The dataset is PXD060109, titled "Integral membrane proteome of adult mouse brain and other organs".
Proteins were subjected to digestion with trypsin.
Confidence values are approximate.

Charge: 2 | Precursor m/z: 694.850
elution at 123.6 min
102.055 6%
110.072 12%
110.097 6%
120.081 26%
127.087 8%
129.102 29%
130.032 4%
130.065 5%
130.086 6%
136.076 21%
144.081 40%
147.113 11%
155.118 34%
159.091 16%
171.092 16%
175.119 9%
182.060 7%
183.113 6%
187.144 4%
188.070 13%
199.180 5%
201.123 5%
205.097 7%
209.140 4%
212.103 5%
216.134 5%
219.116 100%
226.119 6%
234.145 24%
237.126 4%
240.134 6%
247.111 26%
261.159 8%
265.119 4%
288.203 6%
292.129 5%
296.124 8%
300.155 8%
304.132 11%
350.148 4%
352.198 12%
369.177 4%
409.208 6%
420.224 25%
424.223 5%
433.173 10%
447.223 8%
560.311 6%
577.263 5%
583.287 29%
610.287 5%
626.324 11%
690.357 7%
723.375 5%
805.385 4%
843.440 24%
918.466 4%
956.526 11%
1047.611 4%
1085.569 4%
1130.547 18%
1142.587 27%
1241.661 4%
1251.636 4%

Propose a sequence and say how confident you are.
M[Oxidation]VGEIFIYWSK, 99%

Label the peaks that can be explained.
E immonium at 102.06, F immonium at 120.08, y1-H2O at 129.10, y1-NH3 at 130.09, Y immonium at 136.08, y1 at 147.11, W immonium at 159.09, b2-CH4SO at 183.11, y2-H2O at 216.13, a2 at 219.12, y2 at 234.15, b3-CH4SO at 240.13, b2 at 247.11, int(IF) at 261.16, int(GEI) at 300.16, b3 at 304.13, int(YW) at 350.15, b4-CH4SO at 369.18, y3 at 420.22, int(FIY) at 424.22, b4 at 433.17, int(GEIF) at 447.22, y4 at 583.29, y6 at 843.44, y7 at 956.53, y8 at 1085.57, y9 at 1142.59, y10 at 1241.66

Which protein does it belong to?
Ryanodine receptor 1 (Ryr1, E9PZQ0), residues 3438 to 3448.

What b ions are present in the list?
b2, b3 and b4.

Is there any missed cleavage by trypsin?
Count: 0.

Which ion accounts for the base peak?
For m/z 219.116, the assignment is a2: the first 2 residues (MV), charge 1+, minus CO.